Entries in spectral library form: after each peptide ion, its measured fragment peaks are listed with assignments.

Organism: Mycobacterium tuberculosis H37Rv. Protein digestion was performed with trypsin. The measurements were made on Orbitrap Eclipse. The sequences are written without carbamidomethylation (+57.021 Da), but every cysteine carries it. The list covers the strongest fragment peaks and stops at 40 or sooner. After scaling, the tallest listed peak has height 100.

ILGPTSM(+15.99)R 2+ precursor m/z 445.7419
129.1021 7
133.0648 29
147.1131 7
149.0451 15
158.0925 5 y1-NH3
171.1130 7
173.1288 36
175.1186 17 y1
177.0912 16
199.1808 52 a2
201.1236 7
218.1505 10
227.1759 14 b2
295.0950 5
296.0703 5
304.1485 16 y5^2
323.6540 6 y6-H2O^2
325.9891 5
330.1930 5
341.0188 21
342.0193 39
359.0291 18
360.0303 39
388.0761 5
409.1871 4 y3
432.2583 7
510.2370 10 y4
519.3002 6
543.2903 14 y5-CH4SO
573.2889 5
600.3115 100 y6-CH4SO
607.2861 10 y5
617.3757 5
645.3708 23
648.3431 6
664.3101 54 y6
713.3961 20 y7-CH4SO
719.3796 8
776.4001 22
777.3925 23 y7
Est. probability: 99%

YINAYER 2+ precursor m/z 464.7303
110.0714 2
115.0867 3
120.0808 3
129.1020 2
136.0757 30 immonium Y
153.1022 2
157.1336 3
175.1191 8 y1
183.1494 6
187.1443 9
201.0872 3
211.1446 2
215.1392 2
229.1198 2
244.1663 2
249.1601 23 a2
330.1917 100
348.1560 2
364.1924 3
401.2290 10
407.7299 5
429.2245 14
430.2112 2
432.2566 2
442.2775 9
446.2585 21
447.2393 6
467.2258 3 y3
530.2936 5
538.2641 5 y4
547.2842 5
603.3101 6
604.3124 8
618.3159 2
635.2793 5 y5-NH3
652.3053 35 y5
713.3958 3
717.3972 5
727.3756 5
765.3898 7 y6
Est. probability: 99%

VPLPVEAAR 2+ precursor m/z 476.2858
110.0713 9
129.1021 17
130.0863 7
133.0858 100
136.0759 6
147.1129 15
169.1337 12 a2
175.1190 6 y1
177.1122 30
183.1494 18
197.1285 16 b2
211.1444 8
221.1385 6
222.1240 22
226.1553 18
244.1661 67
250.1188 11
267.1460 7
321.6829 25 y6^2
341.2192 5
346.1182 5
371.2301 4
378.1779 27
415.2567 5
446.2383 6 y4
459.2812 32
467.7278 6
504.2217 17
538.2089 12
545.3059 5 y5
574.3017 10
578.2072 6
595.2306 59
642.3579 77 y6
663.2927 7
680.3194 24
702.3611 7
708.3159 22
755.4408 16 y7
852.4937 10 y8
Est. probability: 99%